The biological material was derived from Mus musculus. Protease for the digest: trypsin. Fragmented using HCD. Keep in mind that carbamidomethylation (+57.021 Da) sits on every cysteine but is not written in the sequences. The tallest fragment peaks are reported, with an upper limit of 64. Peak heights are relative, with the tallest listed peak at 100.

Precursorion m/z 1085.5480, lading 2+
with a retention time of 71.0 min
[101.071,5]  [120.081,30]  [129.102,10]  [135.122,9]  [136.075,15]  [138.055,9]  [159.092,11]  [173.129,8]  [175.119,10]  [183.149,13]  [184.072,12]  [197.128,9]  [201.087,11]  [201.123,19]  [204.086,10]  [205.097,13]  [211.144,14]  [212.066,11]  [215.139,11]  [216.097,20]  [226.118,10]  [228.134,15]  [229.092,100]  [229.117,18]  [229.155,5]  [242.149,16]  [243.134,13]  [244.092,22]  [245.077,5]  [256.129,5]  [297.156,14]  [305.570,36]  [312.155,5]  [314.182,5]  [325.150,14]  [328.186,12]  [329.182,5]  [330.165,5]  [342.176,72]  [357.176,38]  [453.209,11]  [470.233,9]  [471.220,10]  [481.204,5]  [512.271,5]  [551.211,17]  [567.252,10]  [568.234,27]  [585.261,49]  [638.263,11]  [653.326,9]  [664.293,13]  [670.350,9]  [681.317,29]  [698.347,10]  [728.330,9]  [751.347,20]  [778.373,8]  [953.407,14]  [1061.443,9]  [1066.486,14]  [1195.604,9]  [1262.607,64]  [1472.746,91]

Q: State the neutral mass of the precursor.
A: 2169.081 Da, the result of (m/z minus 1.00728) times 2.

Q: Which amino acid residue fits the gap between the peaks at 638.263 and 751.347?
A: Subtraction gives 113.084, which matches the residue mass of leucine or isoleucine (L/I) (113.084).

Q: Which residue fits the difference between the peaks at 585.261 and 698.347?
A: The spacing of 113.086 matches leucine or isoleucine (L/I), whose residue mass is 113.084.

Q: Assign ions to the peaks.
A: 229.092 [b(2)+], 1472.746 [y(13)+], 342.176 [b(3)+], 1262.607 [y(11)+], 585.261 [b(5)+], 357.176 [internal IQD], 681.317 [b(6)-NH3+], 568.234 [b(5)-NH3+], 244.092 [internal QD], 216.097 [internal QD-CO], 751.347 [y(6)+], 201.123 [internal LS], 229.117 [internal DI], 242.149 [internal IQ], 228.134 [internal NI], 1066.486 [y(9)+], 211.144 [internal IP], 953.407 [y(8)+], 325.150 [b(3)-NH3+], 183.149 [internal IP-CO], 212.066 [b(2)-NH3+], 638.263 [y(5)+], 201.087 [internal EA], 453.209 [b(4)-NH3+], 698.347 [b(6)+], 567.252 [b(5)-H2O+], 129.102 [y(1)-H2O+], 471.220 [internal NIQD], 670.350 [a(6)+], 470.233 [b(4)+], 197.128 [internal PV], 778.373 [b(7)-NH3+], 173.129 [internal LS-CO], 101.071 [imm(Q)], 314.182 [a(3)+], 512.271 [internal PVLSD]

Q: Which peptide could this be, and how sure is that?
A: NNIQDIPIPVLSDLCEAMK
Confidence: 0.99